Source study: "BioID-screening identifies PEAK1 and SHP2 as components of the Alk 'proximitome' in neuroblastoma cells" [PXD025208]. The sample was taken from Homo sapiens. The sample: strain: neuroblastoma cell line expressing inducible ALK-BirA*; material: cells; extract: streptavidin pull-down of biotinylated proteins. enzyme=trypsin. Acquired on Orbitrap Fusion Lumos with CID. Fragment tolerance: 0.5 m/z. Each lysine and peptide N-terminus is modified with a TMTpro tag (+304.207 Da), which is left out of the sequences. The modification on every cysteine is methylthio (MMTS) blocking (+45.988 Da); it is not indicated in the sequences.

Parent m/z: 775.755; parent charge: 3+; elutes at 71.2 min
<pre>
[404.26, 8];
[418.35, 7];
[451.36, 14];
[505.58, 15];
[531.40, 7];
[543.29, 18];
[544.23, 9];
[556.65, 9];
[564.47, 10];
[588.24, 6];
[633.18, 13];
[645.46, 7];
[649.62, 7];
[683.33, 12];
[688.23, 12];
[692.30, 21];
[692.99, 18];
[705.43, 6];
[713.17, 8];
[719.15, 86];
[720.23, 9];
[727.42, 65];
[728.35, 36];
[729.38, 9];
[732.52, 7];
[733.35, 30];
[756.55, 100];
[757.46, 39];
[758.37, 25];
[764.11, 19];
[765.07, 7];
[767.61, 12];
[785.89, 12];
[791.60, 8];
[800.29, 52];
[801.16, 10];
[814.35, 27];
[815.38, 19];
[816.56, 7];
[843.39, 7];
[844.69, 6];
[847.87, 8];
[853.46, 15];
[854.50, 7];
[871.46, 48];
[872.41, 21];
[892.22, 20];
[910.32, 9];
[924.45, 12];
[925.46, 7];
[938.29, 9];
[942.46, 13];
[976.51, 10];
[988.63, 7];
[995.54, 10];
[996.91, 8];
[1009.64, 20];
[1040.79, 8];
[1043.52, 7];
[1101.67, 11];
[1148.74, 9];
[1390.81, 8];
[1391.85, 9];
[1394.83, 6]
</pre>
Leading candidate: LLGPAPGVSWTAGSP[+15.9949]APAEAR (prob. 0.70); or anything else (prob. 0.30)
Neutral mass: 2324.243 Da
Annotation: 418.35 b1, 531.40 b2, 543.29 y5, 544.23 y5 M+1, 692.30 b11(2+), 719.15 b12-H2O(2+), 727.42 y7, 728.35 y7 M+1, 756.55 b13(2+) or b5, 800.29 b14(2+), 814.35 y8, 853.46 b6 or y9-H2O, 871.46 y9, 872.41 y9 M+1, 892.22 b16(2+), 924.45 y10-H2O, 942.46 y10, 976.51 b18(2+), 1009.64 b8, 1040.79 b19(2+), 1043.52 y11